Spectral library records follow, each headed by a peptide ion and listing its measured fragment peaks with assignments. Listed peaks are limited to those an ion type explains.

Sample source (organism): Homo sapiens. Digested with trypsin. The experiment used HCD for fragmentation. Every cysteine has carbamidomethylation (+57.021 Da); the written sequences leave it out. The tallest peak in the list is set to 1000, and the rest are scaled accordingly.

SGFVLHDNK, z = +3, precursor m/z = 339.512
110.072 | 183 imm(H); 117.067 | 218 a2; 120.082 | 1000 imm(F); 129.103 | 228 y1-H2O;
130.087 | 67 y1-NH3; 145.062 | 175 b2; 147.113 | 100 y1; 177.103 | 517 internal GF-CO;
185.166 | 117 internal VL-CO; 205.098 | 266 internal GF; 213.161 | 30 internal VL; 219.150 | 350 internal FV-CO;
223.156 | 28 internal LH-CO; 244.131 | 98 y2-NH3; 247.145 | 109 internal FV; 251.152 | 206 internal LH;
253.095 | 335 internal HD; 257.126 | 91 y4²⁺; 261.157 | 336 y2; 274.120 | 29 b3-H2O;
292.131 | 39 b3; 304.167 | 125 internal GFV; 313.668 | 128 y5²⁺; 350.220 | 93 internal VLH;
359.159 | 35 y3-NH3; 363.203 | 125 y6²⁺; 366.180 | 208 internal LHD; 367.137 | 46 internal HDN;
376.185 | 222 y3; 436.738 | 34 y7²⁺; 465.249 | 136 y8²⁺; 480.224 | 49 internal LHDN;
495.234 | 83 y4-H2O; 496.219 | 90 y4-NH3; 513.244 | 504 y4; 608.319 | 35 y5-H2O;
609.308 | 65 y5-NH3; 626.329 | 487 y5; 708.373 | 33 y6-NH3; 725.398 | 206 y6
Reliability: 99%

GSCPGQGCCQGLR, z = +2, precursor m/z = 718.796
101.072 | 28 imm(Q); 127.050 | 28 b2-H2O; 133.043 | 401 imm(C(cam)); 155.081 | 46 internal PG;
175.119 | 123 y1; 186.088 | 27 internal GQ; 283.141 | 125 internal PGQ; 287.081 | 364 b3-H2O;
288.203 | 31 y2; 305.092 | 84 b3; 315.111 | 40 internal CPG; 340.161 | 22 internal PGQG;
345.224 | 103 y3; 443.172 | 27 internal CPGQ; 473.286 | 37 y4; 558.241 | 121 y10-NH3²⁺;
566.754 | 1000 y10²⁺; 569.217 | 37 b6-H2O; 570.201 | 31 b6-NH3; 633.314 | 100 y5;
638.255 | 42 y11-NH3²⁺; 646.768 | 204 y11²⁺; 793.343 | 84 y6; 850.366 | 558 y7;
961.393 | 39 y8-NH3; 978.425 | 122 y8; 1035.447 | 228 y9; 1115.470 | 69 y10-NH3;
1132.500 | 893 y10
Reliability: 99%

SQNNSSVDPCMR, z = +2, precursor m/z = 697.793
175.119 | 81 y1; 198.088 | 27 b2-H2O; 199.072 | 22 b2-NH3; 216.098 | 206 b2;
229.093 | 64 internal NN; 258.092 | 18 internal PC; 306.162 | 23 y2; 313.116 | 31 b3-NH3;
316.126 | 13 internal NNS; 330.142 | 38 b3; 427.160 | 27 b4-NH3; 513.208 | 13 b5-H2O;
546.217 | 62 y4-NH3; 563.243 | 1000 y4; 678.270 | 116 y5; 777.337 | 73 y6;
864.371 | 190 y7; 933.401 | 17 y8-H2O; 951.401 | 154 y8; 1065.445 | 112 y9;
1162.457 | 54 y10-NH3; 1179.490 | 166 y10
Reliability: 99%

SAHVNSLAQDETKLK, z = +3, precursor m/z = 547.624
101.071 | 360 imm(Q); 102.055 | 146 imm(E); 110.071 | 723 imm(H); 129.102 | 1000 y1-H2O;
130.086 | 251 y1-NH3; 131.081 | 128 a2; 147.112 | 388 y1; 186.123 | 551 internal VN-CO;
200.102 | 158 internal AQ; 209.139 | 103 internal HV-CO; 214.118 | 123 internal VN; 230.149 | 186 internal TK;
237.134 | 237 internal HV; 244.092 | 88 internal QD; 260.196 | 167 y2; 278.123 | 107 b3-H2O;
296.134 | 463 b3; 315.130 | 82 internal AQD; 355.184 | 84 b7²⁺; 367.208 | 131 y6²⁺;
388.291 | 121 y3; 395.203 | 213 b4; 422.233 | 117 y7-H2O²⁺; 422.723 | 210 y7-NH3²⁺;
438.208 | 95 internal HVNS; 466.754 | 107 y8²⁺; 489.338 | 234 y4; 509.245 | 227 b5;
578.266 | 327 b6-H2O; 596.277 | 966 b6; 618.380 | 276 y5; 709.363 | 305 b7;
733.406 | 713 y6; 780.396 | 282 b8; 843.453 | 114 y7-H2O; 844.440 | 351 y7-NH3;
861.465 | 391 y7; 932.501 | 416 y8
Reliability: 99%